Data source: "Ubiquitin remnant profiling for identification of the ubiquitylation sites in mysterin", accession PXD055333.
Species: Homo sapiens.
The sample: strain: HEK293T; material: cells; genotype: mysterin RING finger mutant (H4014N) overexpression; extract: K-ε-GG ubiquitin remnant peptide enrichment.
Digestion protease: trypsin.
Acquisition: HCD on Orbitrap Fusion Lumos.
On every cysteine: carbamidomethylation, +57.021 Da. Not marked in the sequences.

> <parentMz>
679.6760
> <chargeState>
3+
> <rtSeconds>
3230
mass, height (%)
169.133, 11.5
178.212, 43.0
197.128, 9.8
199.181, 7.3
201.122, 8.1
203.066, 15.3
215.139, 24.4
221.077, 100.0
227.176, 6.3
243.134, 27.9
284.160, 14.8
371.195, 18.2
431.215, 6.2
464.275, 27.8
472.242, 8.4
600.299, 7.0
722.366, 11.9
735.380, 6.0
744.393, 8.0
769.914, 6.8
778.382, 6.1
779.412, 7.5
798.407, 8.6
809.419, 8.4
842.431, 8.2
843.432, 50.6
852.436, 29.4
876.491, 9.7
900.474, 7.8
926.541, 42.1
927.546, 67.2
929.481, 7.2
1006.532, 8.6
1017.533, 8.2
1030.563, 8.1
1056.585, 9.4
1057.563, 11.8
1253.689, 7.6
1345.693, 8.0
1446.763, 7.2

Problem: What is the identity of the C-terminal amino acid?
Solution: It is aspartate (D).

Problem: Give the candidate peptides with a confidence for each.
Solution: LEQTQK[GG]SKPVFSESLSD [0.90]; else LEQTQKSK[GG]PVFSESLSD [0.05]
Too few site-determining ions to place the modification firmly.

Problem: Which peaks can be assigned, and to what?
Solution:
169.133,internal PV-CO
197.128,internal PV
201.122,internal SL
203.066,y2-H2O
215.139,a2
221.077,y2
243.134,b2
371.195,b3
472.242,b4
600.299,b5
735.380,b12-H2O(2+)
744.393,b12(2+)
842.431,b6
843.432,b14-H2O(2+)
852.436,b14(2+)
900.474,b15-NH3(2+)
929.481,b7
1057.563,b8
1253.689,b10

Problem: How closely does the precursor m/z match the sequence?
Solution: The calculated m/z comes out at 679.6760, for an error of 0.0 ppm.

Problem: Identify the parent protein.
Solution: Mitochondrial import inner membrane translocase subunit Tim8 A (TIMM8A, O60220), residues 81 to 97.